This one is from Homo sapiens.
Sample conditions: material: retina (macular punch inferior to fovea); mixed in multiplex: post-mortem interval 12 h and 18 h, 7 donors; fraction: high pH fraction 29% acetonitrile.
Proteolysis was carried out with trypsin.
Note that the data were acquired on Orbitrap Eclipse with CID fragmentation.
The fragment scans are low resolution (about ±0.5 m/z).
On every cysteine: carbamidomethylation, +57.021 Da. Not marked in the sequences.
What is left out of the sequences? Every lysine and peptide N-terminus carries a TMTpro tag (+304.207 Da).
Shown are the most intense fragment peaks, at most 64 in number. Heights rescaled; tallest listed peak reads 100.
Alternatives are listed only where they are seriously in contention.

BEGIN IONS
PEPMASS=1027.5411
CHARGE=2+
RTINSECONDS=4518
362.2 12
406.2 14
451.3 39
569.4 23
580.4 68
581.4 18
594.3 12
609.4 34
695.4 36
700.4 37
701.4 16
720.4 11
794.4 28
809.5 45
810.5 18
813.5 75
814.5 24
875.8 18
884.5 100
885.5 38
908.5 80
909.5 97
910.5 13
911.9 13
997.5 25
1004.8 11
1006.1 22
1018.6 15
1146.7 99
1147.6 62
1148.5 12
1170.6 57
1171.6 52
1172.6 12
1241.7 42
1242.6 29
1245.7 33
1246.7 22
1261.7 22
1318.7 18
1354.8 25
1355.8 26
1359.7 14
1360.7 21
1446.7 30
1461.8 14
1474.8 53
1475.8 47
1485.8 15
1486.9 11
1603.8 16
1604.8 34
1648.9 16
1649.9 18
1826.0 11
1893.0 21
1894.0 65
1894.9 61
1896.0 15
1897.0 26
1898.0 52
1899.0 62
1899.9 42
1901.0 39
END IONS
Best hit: TYMLAFDVNDEK
Assignment confidence: very strong
Competing matches: none
Modifications: only the fixed ones
Elemental formula: C80[13C]14H146N16[15N]4O28S
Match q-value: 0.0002
Source protein: Alpha-1-acid glycoprotein 1 (ORM1, P02763)
Protein positions: 127-138
Neutral mass: 2053.068 Da
Order not fixed by the main ion series: F6-D7
Identified fragments:
406.2,b1
451.3,y1
569.4,b2
580.4,y2
581.4,y2+i
695.4,y3
700.4,b3
701.4,b3+i
809.5,y4
810.5,y4+i
813.5,b4
814.5,b4+i
884.5,b5
885.5,b5+i
908.5,y5
1018.6,precursor-H2O(2+)
1146.7,b7
1147.6,b7+i
1170.6,y7
1171.6,y7+i
1241.7,y8
1242.6,y8+i
1245.7,b8
1246.7,b8+i
1354.8,y9
1355.8,y9+i
1359.7,b9
1474.8,b10
1475.8,b10+i
1485.8,y10
1486.9,y10+i
1603.8,b11
1648.9,y11
1649.9,y11+i